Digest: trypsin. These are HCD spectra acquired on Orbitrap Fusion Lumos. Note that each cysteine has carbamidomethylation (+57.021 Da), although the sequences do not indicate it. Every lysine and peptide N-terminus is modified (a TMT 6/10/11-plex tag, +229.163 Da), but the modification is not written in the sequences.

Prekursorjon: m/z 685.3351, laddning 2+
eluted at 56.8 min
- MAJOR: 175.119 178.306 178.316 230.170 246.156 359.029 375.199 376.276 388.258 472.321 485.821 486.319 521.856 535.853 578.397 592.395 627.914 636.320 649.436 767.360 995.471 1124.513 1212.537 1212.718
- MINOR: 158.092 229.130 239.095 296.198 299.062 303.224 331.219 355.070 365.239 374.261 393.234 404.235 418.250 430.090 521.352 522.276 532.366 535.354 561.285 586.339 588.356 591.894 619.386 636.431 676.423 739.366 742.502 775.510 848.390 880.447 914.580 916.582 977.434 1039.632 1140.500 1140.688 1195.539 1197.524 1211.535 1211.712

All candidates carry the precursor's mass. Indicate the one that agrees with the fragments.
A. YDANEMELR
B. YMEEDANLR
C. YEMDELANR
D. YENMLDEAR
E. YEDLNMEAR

D = YENMLDEAR. b and y ions matched to peaks: 4 for A, 4 for B, 6 for C, 12 for D and 10 for E.

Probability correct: 99%
What each peak is: 158.09 (y1-NH3), 175.12 (y1), 229.13 (y2-NH3), 230.17 (whole tag), 246.16 (y2), 365.24 (a1), 375.20 (y3), 393.23 (b1), 522.28 (b2), 636.32 (b3), 739.37 (a4), 767.36 (b4), 848.39 (y7), 880.45 (b5), 977.43 (y8), 995.47 (b6), 1124.51 (b7)